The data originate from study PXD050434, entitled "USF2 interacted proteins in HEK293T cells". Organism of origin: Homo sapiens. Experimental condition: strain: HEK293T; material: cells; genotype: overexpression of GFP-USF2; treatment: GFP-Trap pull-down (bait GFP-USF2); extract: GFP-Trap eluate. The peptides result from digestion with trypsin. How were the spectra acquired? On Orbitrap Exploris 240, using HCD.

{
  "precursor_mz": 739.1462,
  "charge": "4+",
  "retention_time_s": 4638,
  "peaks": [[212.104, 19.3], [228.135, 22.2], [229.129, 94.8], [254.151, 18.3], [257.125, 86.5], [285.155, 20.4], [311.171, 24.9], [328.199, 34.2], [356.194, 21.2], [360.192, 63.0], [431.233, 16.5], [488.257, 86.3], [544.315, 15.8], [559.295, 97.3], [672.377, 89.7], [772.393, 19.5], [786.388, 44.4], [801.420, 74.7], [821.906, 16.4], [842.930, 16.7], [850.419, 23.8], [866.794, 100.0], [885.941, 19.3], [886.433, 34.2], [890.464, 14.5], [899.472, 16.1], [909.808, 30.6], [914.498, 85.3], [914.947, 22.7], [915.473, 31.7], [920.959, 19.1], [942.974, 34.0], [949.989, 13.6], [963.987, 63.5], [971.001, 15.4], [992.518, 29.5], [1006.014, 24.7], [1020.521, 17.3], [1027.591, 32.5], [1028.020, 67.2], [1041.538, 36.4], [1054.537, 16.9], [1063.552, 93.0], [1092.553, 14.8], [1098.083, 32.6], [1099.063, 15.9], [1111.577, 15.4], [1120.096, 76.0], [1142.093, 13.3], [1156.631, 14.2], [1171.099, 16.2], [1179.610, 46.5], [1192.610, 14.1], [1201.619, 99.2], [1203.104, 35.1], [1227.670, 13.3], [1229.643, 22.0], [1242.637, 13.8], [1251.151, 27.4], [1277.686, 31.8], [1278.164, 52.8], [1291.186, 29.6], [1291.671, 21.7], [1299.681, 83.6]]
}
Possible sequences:
1) VGAGAPVYLAAVLEYLTAEILELAGNAAR + a potassium ion in place of a proton (+37.956 Da) (site open), probability 90%
Observed mass: 2952.556 Da
Matched peaks: 228.135: b3+; 229.129: y2-NH3+; 257.125: NAA internal; 285.155: b4+; 328.199: a5+; 356.194: b5+; 360.192: PVY internal; 431.233: y4+; 488.257: y5+; 544.315: PVYLA internal; 559.295: y6+; 672.377: y7+; 801.420: y8+; 886.433: y16++; 914.498: y9+; 942.974: y17++; 992.518: y18++; 1027.591: y10+; 1028.020: y19++; 1054.537: y20-H2O++; 1063.552: y20++; 1111.577: y21-NH3++; 1120.096: y21++; 1156.631: y11+; 1192.610: y22-H2O++; 1201.619: y22++; 1227.670: y12+; 1242.637: y23-NH3++; 1251.151: y23++; 1291.186: y24-NH3++; 1299.681: y24++